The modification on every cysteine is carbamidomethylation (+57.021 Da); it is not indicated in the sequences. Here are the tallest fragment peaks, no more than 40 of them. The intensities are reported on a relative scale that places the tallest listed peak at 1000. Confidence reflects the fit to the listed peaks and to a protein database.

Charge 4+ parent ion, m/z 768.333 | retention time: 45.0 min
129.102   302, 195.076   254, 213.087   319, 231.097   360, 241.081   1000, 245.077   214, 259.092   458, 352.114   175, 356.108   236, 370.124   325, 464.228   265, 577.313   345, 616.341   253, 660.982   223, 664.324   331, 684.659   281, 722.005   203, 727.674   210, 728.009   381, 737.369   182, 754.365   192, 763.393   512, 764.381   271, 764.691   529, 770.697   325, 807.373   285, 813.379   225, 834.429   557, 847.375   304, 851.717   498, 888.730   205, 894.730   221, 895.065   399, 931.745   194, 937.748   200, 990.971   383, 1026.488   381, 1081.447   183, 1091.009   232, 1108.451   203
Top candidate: EEEEDEQEASEEKASEEEKAWLMASR via the M+1 peak
Estimated confidence: highly likely
PTMs: none; Backbone bonds with an ion: 12 of 25; Protein: Protein Z-dependent protease inhibitor (SERPINA10, Q9UK55); Residues: 47-72; Species: Homo sapiens
Assignments:
a2	231.10
b2-H2O	241.08
ED internal	245.08
b2	259.09
b3-H2O	370.12
y4	464.23
y5	577.31
y17 3+	660.98
y18 3+	684.66
y19 3+	727.67
y19 3+ isotope	728.01
y13 2+	754.37
y6	763.39
y21 3+	813.38
y7	834.43
y22 3+	851.72
y23 3+	894.73
y23 3+ isotope	895.07
y24 3+	937.75
y17 2+	990.97
y18 2+	1026.49
y19 2+	1091.01

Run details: The specimen is from Homo sapiens. The sample was digested using trypsin. Precursor fragmentation: HCD.